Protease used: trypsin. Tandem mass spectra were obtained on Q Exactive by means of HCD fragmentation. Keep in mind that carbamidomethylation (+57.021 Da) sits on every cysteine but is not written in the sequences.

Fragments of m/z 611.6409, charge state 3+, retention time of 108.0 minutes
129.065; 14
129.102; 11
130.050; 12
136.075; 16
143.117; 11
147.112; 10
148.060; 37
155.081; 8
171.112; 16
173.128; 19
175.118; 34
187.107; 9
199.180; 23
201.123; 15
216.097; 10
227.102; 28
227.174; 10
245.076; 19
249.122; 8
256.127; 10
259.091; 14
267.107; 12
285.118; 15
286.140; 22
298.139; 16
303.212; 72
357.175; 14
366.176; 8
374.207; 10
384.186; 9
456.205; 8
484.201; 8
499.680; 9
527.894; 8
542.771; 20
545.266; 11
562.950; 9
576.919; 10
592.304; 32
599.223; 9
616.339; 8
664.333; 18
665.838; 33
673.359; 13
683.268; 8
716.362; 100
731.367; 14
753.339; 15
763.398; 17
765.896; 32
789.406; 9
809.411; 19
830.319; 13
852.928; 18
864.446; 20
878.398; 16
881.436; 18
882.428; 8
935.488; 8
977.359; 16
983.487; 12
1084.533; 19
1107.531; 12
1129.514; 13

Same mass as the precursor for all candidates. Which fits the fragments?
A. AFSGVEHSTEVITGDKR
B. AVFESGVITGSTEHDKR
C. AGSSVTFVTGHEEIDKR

Candidate C: AGSSVTFVTGHEEIDKR.

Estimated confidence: 99%
Fragment assignments: 129.07 -> b2, 173.13 -> int. VT-CO, 175.12 -> y1, 187.11 -> int. SV, 201.12 -> int. VT, 216.10 -> b3, 249.12 -> int. TF, 259.09 -> int. EE, 267.11 -> int. HE, 285.12 -> b4-H2O, 303.21 -> y2, 384.19 -> b5-H2O, 542.77 -> y9^2, 592.30 -> y10^2, 665.84 -> y11^2, 716.36 -> y12^2, 731.37 -> b8-H2O, 765.90 -> y13^2, 789.41 -> y6, 809.41 -> y14^2, 852.93 -> y15^2, 881.44 -> y16^2, 983.49 -> y8, 1084.53 -> y9